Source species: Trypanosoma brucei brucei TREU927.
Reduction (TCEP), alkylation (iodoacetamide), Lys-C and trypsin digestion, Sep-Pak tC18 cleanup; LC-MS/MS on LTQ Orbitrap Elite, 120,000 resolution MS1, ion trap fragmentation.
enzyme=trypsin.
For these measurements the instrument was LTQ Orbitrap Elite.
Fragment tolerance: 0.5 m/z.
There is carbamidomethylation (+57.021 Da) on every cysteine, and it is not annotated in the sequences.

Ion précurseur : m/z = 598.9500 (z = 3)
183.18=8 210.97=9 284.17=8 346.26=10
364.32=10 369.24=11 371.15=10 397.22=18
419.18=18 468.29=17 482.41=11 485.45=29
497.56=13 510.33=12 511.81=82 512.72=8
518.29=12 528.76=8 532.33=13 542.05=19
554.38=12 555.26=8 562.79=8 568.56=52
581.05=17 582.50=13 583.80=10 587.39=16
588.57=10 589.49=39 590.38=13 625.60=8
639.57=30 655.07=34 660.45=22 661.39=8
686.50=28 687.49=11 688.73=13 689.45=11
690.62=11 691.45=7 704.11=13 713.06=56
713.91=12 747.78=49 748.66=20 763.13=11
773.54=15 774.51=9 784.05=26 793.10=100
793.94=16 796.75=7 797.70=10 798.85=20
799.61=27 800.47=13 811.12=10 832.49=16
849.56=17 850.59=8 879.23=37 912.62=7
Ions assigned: 183.18 -> a2 | 371.15 -> b3 | 419.18 -> y3 | 468.29 -> b4 | 511.81 -> b9^2+ | 518.29 -> y4 | 568.56 -> b10^2+ | 589.49 -> y5 | 590.38 -> y5 isotope | 639.57 -> b12^2+ | 660.45 -> y6 | 661.39 -> y6 isotope | 713.06 -> y13^2+ | 773.54 -> y7 | 774.51 -> y7 isotope | 793.10 -> y14^2+ | 811.12 -> b15^2+ | 849.56 -> y15^2+
Potential peptides: {"PICPGLCGELAAVPFR and a calcium ion in place of two protons (+37.947 Da), position not fixed by the fragments": "fairly high, 90%"}
Species: Trypanosoma brucei
Measured neutral mass: 1793.828 Da